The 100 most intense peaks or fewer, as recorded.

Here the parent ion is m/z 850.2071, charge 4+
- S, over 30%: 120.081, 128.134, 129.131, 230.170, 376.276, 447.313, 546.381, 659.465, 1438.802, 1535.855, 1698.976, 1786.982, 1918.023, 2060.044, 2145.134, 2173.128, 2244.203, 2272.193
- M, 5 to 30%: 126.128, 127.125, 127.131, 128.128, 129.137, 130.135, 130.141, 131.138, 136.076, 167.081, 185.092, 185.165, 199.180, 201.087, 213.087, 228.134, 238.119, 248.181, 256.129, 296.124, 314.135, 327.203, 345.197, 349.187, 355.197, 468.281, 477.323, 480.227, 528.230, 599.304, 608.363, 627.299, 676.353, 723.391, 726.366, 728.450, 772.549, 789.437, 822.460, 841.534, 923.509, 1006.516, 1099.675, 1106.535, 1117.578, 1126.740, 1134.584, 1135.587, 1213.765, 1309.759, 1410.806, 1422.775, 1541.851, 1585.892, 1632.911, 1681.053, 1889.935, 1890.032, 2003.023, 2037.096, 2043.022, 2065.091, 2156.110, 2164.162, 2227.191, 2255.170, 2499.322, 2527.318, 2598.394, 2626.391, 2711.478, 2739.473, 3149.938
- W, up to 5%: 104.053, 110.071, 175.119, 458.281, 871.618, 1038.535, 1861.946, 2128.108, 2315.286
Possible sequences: {"[TMT6plex]-DIMSIYK[TMT6plex]EPPPGMFVVPDTVDMTK[TMT6plex]": "firm"}
Precursor mass error: +0.0 ppm
Explained intensity: 46%
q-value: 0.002
Source protein: Ubiquitin-conjugating enzyme E2 Z (UBE2Z, Q9H832)
Location: 107-130
Protein's organism: Homo sapiens
Neutral mass: 3396.799 Da
Fragment matches: 104.053 [M immonium], 120.081 [F immonium], 126.128 [reporter], 127.125 [reporter], 127.131 [reporter], 128.128 [reporter], 128.134 [reporter], 129.131 [reporter], 129.137 [reporter], 130.135 [reporter], 130.141 [reporter], 131.138 [reporter], 136.076 [Y immonium], 230.170 [cleaved tag], 296.124 [internal PDT-H2O], 314.135 [internal PDT], 345.197 [b1], 349.187 [internal PPPG], 376.276 [y1], 458.281 [b2], 477.323 [y2], 480.227 [internal PPPGM], 528.230 [internal PDTVD], 608.363 [y3], 627.299 [internal PPPGMF], 676.353 [b4], 723.391 [y4], 789.437 [b5], 822.460 [y5], 923.509 [y6], 1038.535 [y7], 1117.578 [y8-H2O], 1309.759 [b7], 1410.806 [a8], 1438.802 [b8], 1535.855 [b9], 1632.911 [b10], 1786.982 [b12], 1890.032 [a13], 1918.023 [b13], 2037.096 [a14], 2065.091 [b14], 2164.162 [b15]

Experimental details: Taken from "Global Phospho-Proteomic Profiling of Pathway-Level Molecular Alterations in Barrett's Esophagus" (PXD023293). Sampled organism(s): Homo sapiens. Digested with trypsin. Measurements were performed with Q Exactive HF-X as the instrument. These are deconvoluted peaks, so an ion of higher charge, the precursor included, can appear at its 1+ m/z.